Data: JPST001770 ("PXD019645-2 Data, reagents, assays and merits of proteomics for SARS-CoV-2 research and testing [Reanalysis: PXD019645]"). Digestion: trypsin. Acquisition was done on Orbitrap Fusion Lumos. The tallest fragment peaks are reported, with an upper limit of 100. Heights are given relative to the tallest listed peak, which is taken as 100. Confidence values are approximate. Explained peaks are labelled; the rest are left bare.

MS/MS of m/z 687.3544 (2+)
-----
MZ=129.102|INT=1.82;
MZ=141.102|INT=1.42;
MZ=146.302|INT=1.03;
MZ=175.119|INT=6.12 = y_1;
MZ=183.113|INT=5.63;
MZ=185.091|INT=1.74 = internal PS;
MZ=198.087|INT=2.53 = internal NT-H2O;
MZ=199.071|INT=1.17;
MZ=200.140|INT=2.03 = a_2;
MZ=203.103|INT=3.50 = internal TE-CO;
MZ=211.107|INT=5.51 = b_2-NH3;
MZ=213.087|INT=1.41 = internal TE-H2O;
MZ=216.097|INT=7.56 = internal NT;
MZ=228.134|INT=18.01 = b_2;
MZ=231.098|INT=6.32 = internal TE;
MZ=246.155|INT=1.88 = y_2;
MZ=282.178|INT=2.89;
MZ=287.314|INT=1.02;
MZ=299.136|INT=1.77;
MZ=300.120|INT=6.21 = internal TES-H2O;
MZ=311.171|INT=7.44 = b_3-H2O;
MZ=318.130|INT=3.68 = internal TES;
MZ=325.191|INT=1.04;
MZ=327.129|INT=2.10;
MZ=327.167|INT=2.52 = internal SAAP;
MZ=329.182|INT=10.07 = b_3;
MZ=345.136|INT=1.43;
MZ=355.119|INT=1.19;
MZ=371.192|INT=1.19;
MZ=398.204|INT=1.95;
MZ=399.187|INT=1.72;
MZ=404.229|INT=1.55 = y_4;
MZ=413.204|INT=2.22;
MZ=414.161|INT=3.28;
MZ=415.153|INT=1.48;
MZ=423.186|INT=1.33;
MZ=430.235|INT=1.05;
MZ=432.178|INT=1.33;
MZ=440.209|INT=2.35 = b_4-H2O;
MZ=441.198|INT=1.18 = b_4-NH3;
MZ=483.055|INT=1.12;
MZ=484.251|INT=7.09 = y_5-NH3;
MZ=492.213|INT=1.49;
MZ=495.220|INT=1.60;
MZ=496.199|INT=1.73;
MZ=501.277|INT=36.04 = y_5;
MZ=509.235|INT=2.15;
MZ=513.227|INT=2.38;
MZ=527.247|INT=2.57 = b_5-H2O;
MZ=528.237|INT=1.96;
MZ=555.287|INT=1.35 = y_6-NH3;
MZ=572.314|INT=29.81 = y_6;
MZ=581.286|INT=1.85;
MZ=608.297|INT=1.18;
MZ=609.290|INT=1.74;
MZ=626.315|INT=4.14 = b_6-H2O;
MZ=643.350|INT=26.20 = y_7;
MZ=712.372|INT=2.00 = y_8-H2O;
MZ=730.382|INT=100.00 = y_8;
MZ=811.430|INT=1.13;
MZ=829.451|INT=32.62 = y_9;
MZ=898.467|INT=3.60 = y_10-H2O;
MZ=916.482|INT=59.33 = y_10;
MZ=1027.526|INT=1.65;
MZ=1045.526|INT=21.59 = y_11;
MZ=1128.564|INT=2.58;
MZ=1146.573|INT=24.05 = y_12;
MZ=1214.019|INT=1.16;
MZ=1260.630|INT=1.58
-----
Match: LNTESVSAAPSAAR (0.99)
Formula: C56H96N18O22 | Calculated monoisotopic mass: 1372.6947 Da | Precursor error: -0.3 ppm | Intensity explained: 87% | Precursor neutral mass: 1372.694 Da